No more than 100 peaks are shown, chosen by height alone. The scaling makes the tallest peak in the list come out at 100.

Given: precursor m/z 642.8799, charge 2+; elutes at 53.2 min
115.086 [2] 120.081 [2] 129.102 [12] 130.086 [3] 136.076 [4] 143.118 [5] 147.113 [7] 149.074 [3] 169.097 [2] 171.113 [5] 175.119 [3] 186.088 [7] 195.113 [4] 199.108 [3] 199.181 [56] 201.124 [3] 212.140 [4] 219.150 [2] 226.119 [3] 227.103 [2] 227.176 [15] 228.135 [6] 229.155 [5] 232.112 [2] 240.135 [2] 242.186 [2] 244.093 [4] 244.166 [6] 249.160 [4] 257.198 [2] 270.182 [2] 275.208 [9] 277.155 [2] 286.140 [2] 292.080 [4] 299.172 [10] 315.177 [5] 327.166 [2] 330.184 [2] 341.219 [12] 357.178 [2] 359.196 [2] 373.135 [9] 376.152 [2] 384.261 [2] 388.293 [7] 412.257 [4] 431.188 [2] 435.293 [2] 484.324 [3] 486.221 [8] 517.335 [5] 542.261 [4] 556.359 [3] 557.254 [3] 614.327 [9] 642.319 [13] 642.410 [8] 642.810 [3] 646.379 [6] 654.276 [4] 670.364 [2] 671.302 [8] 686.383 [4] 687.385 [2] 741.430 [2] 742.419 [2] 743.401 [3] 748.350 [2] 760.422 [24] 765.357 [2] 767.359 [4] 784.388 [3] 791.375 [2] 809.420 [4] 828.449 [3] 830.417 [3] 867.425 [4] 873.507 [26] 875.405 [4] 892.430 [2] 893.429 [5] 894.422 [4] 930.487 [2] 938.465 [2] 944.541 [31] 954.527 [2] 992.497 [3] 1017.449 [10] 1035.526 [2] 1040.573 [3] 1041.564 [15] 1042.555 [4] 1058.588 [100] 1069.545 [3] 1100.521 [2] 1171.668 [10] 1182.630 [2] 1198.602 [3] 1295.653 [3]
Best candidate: LINALNEEIKK (99%)
Modifications: none; Elemental formula: C57H101N15O18; Precursor error: +0.3 ppm; Backbone bonds with an ion: 10 of 10; Measured neutral mass: 1283.745 Da; Order not shown by the fragments: none
Assigned peaks:
129.10 y1-H2O
130.09 y1-NH3
147.11 y1
186.09 int. NA
199.18 a2
227.18 b2
228.14 int. IN
242.19 int. IK
244.09 int. NE
257.20 y2-H2O
275.21 y2
299.17 int. INA
315.18 y5-NH3^2
341.22 b3
357.18 int. LNE
373.14 int. NEE
384.26 a4
388.29 y3
412.26 b4
486.22 int. LNEE
517.34 y4
646.38 y5
743.40 y6-NH3
760.42 y6
873.51 y7
944.54 y8
1040.57 y9-H2O
1041.56 y9-NH3
1058.59 y9
1171.67 y10

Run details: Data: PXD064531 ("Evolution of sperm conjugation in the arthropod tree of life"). The digesting enzyme was trypsin. Instrument: Orbitrap Fusion Lumos.